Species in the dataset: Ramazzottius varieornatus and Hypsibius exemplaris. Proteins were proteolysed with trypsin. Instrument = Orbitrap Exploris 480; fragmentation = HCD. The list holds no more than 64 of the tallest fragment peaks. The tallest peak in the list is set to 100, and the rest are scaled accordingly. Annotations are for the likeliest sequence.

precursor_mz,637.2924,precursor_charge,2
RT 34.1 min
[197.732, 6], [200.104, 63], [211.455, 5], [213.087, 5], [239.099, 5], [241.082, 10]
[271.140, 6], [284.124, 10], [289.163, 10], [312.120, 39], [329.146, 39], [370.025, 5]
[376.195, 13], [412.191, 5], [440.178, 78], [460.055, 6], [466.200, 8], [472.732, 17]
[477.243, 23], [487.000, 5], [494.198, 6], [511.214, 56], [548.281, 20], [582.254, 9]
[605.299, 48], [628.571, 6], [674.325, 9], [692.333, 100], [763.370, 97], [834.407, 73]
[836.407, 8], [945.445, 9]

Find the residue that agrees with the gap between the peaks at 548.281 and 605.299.
With a residue mass of 57.021, glycine (G) matches the gap of 57.018.

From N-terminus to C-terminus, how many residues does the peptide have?
The peptide has 14 residues.

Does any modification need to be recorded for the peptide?
Yes, the peptide bears cyclisation to pyroglutamate on the N-terminus.

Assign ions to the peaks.
200.104  int(AQ)
213.087  a(2)+
241.082  b(2)+
271.140  int(AQA)
284.124  a(3)+
289.163  y(3)+
312.120  b(3)+
329.146  int(EAQ)
376.195  y(4)+
440.178  b(4)+
472.732  y(11)-H2O++
477.243  y(5)+
511.214  b(5)+
548.281  y(6)+
582.254  b(6)+
605.299  y(7)+
674.325  y(8)-H2O+
692.333  y(8)+
763.370  y(9)+
834.407  y(10)+
945.445  y(11)-NH3+

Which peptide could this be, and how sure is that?
[Gln->pyro-Glu]-QEAQAASGATSGGR
Reliability: 99%

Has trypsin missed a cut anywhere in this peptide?
Count: 0.

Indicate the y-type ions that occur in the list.
y3, y4, y5, y6, y7, y8, y9 and y10.

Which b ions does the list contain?
b2, b3, b4, b5 and b6.